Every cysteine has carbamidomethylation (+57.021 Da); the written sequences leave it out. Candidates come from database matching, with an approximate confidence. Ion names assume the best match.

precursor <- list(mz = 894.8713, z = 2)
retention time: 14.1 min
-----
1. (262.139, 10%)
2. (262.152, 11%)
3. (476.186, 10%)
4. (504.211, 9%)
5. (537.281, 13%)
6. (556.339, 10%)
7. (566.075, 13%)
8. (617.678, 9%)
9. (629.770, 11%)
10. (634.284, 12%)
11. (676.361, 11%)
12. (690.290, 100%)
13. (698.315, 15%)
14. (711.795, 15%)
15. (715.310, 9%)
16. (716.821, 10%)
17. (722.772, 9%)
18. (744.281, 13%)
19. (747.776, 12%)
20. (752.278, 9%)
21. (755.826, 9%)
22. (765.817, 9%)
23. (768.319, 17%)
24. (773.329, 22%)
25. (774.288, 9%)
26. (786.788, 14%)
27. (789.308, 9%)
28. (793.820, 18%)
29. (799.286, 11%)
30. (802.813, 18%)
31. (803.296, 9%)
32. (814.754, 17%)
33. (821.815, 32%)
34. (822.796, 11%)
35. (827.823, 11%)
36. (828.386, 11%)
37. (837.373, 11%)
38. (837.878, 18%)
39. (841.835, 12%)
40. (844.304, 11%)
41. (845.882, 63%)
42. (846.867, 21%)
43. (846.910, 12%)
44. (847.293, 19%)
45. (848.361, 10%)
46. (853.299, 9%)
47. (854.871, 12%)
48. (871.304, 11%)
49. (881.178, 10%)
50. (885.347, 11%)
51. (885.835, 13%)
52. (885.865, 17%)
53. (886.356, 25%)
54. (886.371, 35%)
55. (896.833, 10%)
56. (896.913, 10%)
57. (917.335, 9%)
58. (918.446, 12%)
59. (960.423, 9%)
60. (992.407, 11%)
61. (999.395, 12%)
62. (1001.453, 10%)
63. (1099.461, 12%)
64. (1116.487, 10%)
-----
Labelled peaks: 918.446 is y(8); 1099.461 is y(9); 476.186 is b(4); 690.290 is b(6); 871.304 is b(7); 773.329 is b(7)-H3PO4; 853.299 is b(7)-H2O; 845.882 is parent-H3PO4++; 885.865 is parent-H2O++; 886.356 is parent-NH3++; 886.371 is parent-H2O++ M+1
Peptide: M[+15.9949]AQEVDT[+79.9663]AQGAEMRR
Match probability: 0.50
Lower-ranked matches: GGCNGLNQCLT[+79.9663]ATQSK, 0.15
The evidence is split between these peptides.
Precursor neutral mass: 1787.728 Da

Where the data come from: The sample under study is from Homo sapiens. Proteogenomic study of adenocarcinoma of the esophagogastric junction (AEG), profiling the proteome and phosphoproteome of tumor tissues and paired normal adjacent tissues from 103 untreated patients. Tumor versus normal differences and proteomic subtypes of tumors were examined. enzyme=trypsin. Instrument: autoflex.